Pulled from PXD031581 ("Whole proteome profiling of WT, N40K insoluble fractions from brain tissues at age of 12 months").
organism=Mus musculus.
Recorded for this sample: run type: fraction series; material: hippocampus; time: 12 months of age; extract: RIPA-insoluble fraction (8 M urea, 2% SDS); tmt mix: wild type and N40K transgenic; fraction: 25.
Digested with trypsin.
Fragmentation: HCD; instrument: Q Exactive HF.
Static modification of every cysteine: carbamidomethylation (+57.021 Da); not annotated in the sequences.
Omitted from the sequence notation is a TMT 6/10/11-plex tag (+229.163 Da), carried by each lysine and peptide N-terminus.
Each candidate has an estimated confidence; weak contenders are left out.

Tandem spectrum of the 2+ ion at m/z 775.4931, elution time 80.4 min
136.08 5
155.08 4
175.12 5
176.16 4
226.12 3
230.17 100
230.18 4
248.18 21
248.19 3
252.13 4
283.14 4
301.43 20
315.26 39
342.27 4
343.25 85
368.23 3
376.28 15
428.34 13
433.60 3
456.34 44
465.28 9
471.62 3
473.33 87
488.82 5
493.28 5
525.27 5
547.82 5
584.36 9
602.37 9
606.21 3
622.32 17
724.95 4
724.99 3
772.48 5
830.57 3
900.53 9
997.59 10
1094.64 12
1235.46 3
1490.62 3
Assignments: 376.28 [y1 +K], 473.33 [y2 +P], 602.37 [y3 +E], 772.48 [y5 +GL], 900.53 [y7 +GA], 997.59 [y8 +P], 1094.64 [y9 +P], 547.82 [y9^2+], 343.25 [b1 +L], 456.34 [b2 +L], 584.36 [y3-H2O], 315.26 [a1], 428.34 [a2], 155.08 [internal PG], 226.12 [internal PGA], 252.13 [internal PPG], 283.14 [internal PGAG], 493.28 [internal PPGAGL], 525.27 [internal PGAGLE], 230.17 [whole tag]
Possible identities:
  LLPPGAGLEPK: 0.99
Calculated mass: 1548.9645 Da
Precursor error: +4.6 ppm
Share of listed intensity explained: 79%
Bond coverage: 8 of 10
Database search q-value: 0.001
Source protein: Anion exchange protein 2 (Slc4a2, P13808)